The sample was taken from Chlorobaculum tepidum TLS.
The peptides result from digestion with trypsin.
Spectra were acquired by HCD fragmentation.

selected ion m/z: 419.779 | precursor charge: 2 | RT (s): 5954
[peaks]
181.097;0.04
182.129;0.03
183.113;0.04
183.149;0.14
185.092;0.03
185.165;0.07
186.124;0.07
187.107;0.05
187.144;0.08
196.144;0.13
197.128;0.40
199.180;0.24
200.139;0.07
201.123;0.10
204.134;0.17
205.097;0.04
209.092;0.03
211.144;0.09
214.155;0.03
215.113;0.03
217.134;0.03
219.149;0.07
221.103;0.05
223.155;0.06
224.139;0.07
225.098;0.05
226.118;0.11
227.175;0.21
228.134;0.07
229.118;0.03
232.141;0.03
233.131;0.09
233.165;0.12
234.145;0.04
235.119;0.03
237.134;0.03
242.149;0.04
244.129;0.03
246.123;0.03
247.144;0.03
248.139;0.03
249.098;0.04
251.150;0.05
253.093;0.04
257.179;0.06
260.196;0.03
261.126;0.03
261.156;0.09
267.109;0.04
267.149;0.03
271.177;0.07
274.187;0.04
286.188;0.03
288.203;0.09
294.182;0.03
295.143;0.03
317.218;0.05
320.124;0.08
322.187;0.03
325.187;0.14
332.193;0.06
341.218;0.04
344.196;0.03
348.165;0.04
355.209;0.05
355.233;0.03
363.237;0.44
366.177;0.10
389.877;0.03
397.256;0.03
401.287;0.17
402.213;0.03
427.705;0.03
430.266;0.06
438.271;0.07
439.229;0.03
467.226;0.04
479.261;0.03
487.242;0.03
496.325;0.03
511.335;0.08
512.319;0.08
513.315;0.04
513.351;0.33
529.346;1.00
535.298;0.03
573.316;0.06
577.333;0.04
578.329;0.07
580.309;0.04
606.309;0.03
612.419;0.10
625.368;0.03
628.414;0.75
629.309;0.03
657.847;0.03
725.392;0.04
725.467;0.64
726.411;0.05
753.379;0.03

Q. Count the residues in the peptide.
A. Residues: 7.

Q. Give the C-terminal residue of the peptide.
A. Arginine, written R.

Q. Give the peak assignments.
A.
288.203  y2 +IR
401.287  y3 +L
529.346  y4 +Q
628.414  y5 +V
725.467  y6 +P
363.237  y6(2+)
211.144  b2 +IP
438.271  b4 +VQ
271.177  y2-17
511.335  y4-18
512.319  y4-17
183.149  a2
325.187  int. PVQ
341.218  int. VQL
355.233  int. QLI

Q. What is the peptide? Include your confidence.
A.
1. IPVQLIR - 99%

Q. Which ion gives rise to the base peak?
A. The peak at m/z 529.346 is assigned to y4, which represents the last 4 residues (QLIR), charge 1+.

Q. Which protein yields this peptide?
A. Alpha-amylase family protein (CT0340, Q8KFI6), residues 307 to 313.